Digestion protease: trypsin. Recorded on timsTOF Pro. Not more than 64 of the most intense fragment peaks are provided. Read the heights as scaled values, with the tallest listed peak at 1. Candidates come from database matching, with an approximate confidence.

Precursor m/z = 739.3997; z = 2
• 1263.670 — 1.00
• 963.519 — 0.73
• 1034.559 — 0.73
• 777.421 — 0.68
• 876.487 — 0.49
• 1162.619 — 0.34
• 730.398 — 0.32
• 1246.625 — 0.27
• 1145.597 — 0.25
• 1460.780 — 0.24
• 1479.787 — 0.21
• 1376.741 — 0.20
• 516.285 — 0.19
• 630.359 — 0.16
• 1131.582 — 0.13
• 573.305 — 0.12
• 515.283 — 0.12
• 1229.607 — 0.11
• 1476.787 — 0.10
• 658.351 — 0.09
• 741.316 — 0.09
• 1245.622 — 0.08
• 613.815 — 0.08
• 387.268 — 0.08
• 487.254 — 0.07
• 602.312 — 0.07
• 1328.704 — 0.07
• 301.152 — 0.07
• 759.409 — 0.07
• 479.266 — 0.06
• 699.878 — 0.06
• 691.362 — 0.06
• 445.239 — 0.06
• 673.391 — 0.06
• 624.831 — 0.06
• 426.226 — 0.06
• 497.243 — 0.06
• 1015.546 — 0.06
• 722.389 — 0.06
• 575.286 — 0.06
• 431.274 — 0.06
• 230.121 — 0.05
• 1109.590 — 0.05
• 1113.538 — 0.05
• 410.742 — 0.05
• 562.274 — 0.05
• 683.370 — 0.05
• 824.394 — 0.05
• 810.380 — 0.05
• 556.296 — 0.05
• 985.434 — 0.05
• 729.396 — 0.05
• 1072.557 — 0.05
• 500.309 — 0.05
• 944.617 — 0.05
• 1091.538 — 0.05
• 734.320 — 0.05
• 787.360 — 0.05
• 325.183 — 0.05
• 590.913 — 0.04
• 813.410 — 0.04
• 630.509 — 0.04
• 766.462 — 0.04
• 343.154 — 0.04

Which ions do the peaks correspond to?
y3 +IVR = 387.27 | y5 +NE = 630.36 | y6 +F = 777.42 | y7 +V = 876.49 | y8 +S = 963.52 | y9 +A = 1034.56 | y10 +Q = 1162.62 | y11 +T = 1263.67 | y12 +L = 1376.74 | b5 = 515.28 | b6 +S = 602.31 | b10 = 1091.54 | y6-H2O = 759.41 | y10-NH3 = 1145.60 | y10-NH3 2+ = 573.31 | y11-NH3 = 1246.63 | b7-H2O = 683.37 | prec-H2O 2+ = 730.40 | int(TQA) = 301.15

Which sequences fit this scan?
TLTQASVFNEIVR 0.99

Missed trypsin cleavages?
No.

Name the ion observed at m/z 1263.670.
m/z 1263.670 = y11; the last 11 residues (TQASVFNEIVR), charge 1+.

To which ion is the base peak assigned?
m/z 1263.670: y11, the last 11 residues (TQASVFNEIVR), charge 1+.

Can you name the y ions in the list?
y3, y5, y6, y7, y8, y9, y10, y11 and y12.